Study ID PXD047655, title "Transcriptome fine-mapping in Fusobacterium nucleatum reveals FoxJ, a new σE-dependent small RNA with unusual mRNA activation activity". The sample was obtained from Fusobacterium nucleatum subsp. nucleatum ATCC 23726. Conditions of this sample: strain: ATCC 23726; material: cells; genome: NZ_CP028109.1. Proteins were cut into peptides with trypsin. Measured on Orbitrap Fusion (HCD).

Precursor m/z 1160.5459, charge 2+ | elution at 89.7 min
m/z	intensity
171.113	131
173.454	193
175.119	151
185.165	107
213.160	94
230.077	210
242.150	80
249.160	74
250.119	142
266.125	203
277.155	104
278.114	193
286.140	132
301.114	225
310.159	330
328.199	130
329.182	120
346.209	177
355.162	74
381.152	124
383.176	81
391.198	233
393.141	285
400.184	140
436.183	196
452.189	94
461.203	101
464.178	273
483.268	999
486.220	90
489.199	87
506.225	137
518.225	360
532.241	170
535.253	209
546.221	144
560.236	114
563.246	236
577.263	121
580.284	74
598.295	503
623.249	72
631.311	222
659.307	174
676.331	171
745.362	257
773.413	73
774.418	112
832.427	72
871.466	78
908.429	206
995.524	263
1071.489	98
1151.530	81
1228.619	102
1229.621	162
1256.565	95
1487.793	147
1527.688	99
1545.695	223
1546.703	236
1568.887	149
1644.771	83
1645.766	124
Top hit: VADNYLVSTTANYYFN(deam)HQAK - 99%
Elemental formula: C105H150N26O34
Calculated monoisotopic mass: 2319.0808 Da
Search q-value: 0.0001
Order not fixed by the main ion series: V1-A2, S8-T10, A11-N12, Q18-K20
Identified fragments:
171.113	131	b2+
173.454	193	?
175.119	151	?
185.165	107	?
213.160	94	?
230.077	210	?
242.150	80	?
249.160	74	?
250.119	142	?
266.125	203	?
277.155	104	?
278.114	193	?
286.140	132	b3+
301.114	225	internal-ADN
310.159	330	?
328.199	130	y3-H2O+
329.182	120	y3-NH3+
346.209	177	y3+
355.162	74	?
381.152	124	internal-N(deam)HQ
383.176	81	?
391.198	233	internal-NYL
393.141	285	internal-DNY
400.184	140	b4+
436.183	196	?
452.189	94	internal-N(deam)HQA
461.203	101	?
464.178	273	internal-ADNY
483.268	999	y4+
486.220	90	?
489.199	87	?
506.225	137	internal-DNYL
518.225	360	?
532.241	170	?
535.253	209	a5+
546.221	144	b5-NH3+
560.236	114	?
563.246	236	b5+
577.263	121	?
580.284	74	?
598.295	503	y5+
623.249	72	?
631.311	222	?
659.307	174	b6-NH3+
676.331	171	b6+
745.362	257	y6+
773.413	73	?
774.418	112	?
832.427	72	?
871.466	78	?
908.429	206	y7+
995.524	263	?
1071.489	98	y8+
1151.530	81	?
1228.619	102	?
1229.621	162	?
1256.565	95	y10+
1487.793	147	?
1527.688	99	y13-H2O+
1545.695	223	y13+
1546.703	236	y13+ isotope
1568.887	149	?
1644.771	83	y14+
1645.766	124	y14+ isotope